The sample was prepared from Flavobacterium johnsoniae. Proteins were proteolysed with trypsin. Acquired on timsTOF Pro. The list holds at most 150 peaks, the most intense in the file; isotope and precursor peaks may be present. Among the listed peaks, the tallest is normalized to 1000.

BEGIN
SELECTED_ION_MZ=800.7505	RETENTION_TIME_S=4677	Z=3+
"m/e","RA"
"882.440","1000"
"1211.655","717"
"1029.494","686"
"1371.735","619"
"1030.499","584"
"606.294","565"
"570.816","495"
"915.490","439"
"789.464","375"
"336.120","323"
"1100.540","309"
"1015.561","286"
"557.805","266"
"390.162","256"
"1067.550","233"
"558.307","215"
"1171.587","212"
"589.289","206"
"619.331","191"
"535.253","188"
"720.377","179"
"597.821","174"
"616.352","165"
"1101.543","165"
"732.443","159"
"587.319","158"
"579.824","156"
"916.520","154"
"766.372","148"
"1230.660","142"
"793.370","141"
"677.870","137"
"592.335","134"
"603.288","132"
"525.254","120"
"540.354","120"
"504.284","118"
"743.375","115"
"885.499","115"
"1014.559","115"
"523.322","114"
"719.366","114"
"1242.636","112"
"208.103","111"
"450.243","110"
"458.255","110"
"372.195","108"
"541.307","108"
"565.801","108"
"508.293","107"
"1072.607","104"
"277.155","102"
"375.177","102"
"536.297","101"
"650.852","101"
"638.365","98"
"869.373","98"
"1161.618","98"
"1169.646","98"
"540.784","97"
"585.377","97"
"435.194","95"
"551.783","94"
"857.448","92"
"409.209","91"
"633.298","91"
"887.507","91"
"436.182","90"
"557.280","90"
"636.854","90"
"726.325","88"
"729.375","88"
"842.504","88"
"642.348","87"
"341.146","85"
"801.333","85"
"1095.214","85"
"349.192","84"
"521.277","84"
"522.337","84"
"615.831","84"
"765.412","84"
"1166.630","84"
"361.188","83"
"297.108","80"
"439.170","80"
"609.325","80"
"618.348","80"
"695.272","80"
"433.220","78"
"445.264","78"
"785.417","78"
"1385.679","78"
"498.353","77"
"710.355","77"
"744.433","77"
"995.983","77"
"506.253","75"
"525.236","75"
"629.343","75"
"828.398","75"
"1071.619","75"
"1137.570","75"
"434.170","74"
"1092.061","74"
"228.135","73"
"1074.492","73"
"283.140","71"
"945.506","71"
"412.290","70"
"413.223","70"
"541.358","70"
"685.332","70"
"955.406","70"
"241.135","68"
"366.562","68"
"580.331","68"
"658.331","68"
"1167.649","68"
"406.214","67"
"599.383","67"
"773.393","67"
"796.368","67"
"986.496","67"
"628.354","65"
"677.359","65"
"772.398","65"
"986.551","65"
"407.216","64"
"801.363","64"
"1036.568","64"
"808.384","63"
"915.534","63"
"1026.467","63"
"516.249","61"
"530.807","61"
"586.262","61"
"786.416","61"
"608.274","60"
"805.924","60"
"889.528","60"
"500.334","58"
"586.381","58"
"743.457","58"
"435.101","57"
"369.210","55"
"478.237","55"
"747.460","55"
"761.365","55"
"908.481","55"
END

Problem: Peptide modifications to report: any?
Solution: No, none.

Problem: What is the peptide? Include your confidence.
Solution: KAIVQGFGNVGSAAAFYLAEMGAK (near certain)

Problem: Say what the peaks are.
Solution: 228.135 = int VQ; 277.155 = int YL; 361.188 = int AAAF; 406.214 = y4; 412.290 = b4; 458.255 = b9(2+); 506.253 = y9-18(2+); 522.337 = b5-18; 523.322 = b5-17; 535.253 = y5; 536.297 = b11(2+); 540.354 = b5; 541.358 = b5+i; 570.816 = b12-18(2+); 579.824 = b12(2+); 580.331 = b12(2+)+i; 606.294 = y6; 642.348 = b14-17(2+); 650.852 = b14(2+); 677.359 = b15-18(2+); 677.870 = b15-17(2+); 685.332 = y14-17(2+); 719.366 = y7; 743.375 = y15(2+); 744.433 = b7; 882.440 = y8; 887.507 = a9; 915.490 = b9; 1014.559 = b10; 1029.494 = y9; 1030.499 = y9+i; 1092.061 = b22(2+); 1100.540 = y10; 1101.543 = y10+i; 1171.587 = y11; 1211.655 = b13-18; 1242.636 = y12; 1371.735 = b15
Likely co-fragmented peptide: GDYVVDYGFSLLPR, charge 2, m/z 800.90; its peaks: 336.120 = b3; 732.443 = y6; 789.464 = y7; 1067.550 = y9